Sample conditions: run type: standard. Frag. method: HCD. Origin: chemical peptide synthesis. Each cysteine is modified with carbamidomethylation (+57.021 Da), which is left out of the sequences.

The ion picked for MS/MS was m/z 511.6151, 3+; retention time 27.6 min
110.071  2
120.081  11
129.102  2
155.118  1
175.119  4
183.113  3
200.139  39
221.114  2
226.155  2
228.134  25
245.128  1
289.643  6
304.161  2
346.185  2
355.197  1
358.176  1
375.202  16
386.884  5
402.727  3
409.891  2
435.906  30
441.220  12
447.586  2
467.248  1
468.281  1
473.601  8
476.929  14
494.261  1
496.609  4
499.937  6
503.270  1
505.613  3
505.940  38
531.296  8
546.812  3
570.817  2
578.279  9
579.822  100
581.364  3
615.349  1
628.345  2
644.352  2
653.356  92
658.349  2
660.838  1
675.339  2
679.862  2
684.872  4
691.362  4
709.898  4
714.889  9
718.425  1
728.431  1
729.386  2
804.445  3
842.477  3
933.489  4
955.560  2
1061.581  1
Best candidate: NLFPKEILHHER
Certainty: confident
Other contenders: n/a
Elemental formula: C70H109N21O18 | Matched intensity: 89% | Bond coverage: 11 of 11 | Precursor neutral mass: 1531.823 Da | Order not fixed by the main ion series: none
Ion assignments: 110.071: imm. H; 120.081: imm. F; 175.119: y1; 200.139: a2; 221.114: y3^2+; 226.155: int. PK; 228.134: b2; 245.128: int. FP; 289.643: y4^2+; 304.161: y2; 346.185: y5^2+; 355.197: int. PKE; 358.176: b3-17; 375.202: b3; 386.884: y9^3+; 402.727: y6^2+; 435.906: y10^3+; 441.220: y3; 467.248: y7^2+; 468.281: int. PKEI; 473.601: y11^3+; 505.613: prec-18^3+; 505.940: prec-17^3+; 531.296: y8^2+; 546.812: b9^2+; 570.817: y9-18^2+; 578.279: y4; 579.822: y9^2+; 581.364: int. PKEIL; 615.349: b10^2+; 644.352: y10-18^2+; 653.356: y10^2+; 679.862: b11^2+; 691.362: y5; 709.898: y11^2+; 718.425: int. PKEILH; 729.386: b6; 804.445: y6; 842.477: b7; 933.489: y7; 955.560: b8; 1061.581: y8